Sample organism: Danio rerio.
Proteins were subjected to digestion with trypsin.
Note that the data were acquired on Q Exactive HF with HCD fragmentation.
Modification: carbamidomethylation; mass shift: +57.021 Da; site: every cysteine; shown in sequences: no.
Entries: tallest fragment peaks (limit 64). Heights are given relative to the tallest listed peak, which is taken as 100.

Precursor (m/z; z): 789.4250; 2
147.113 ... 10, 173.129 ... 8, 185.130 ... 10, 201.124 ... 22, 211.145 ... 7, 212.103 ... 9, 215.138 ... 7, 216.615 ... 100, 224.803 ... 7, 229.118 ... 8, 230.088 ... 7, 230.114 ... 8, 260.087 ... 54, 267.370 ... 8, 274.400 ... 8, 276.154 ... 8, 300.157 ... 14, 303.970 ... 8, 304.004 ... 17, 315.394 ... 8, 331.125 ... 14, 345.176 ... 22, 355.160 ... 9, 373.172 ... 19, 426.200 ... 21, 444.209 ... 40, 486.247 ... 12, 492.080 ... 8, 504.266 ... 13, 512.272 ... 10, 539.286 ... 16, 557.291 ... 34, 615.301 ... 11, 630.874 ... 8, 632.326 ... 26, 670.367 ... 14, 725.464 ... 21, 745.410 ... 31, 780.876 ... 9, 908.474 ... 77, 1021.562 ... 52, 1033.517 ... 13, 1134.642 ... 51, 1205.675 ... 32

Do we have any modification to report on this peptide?
The answer is no.

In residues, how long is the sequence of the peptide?
A total of 14 residues.

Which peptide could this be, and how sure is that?
SGDIALLYLQEVEK
Confidence: high, 99%
Also possible: none

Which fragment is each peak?
m/z 908.47: y7
m/z 260.09: b3
m/z 1021.56: y8
m/z 1134.64: y9
m/z 444.21: b5
m/z 557.29: b6
m/z 1205.68: y10
m/z 745.41: y6
m/z 632.33: y5
m/z 345.18: a4
m/z 201.12: int. DI-CO
m/z 426.20: b5-H2O
m/z 373.17: b4
m/z 539.29: b6-H2O
m/z 300.16: int. DIA
m/z 504.27: y4
m/z 615.30: y5-NH3
m/z 185.13: int. IA
m/z 147.11: y1
m/z 355.16: b4-H2O
m/z 229.12: int. DI
m/z 276.15: y2

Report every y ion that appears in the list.
y1, y2, y4, y5, y6, y7, y8, y9 and y10.

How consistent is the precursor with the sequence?
From the calculated m/z, 789.4247, an error of +0.4 ppm follows.

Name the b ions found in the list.
b3, b4, b5 and b6.

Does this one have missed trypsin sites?
Missed sites: 0.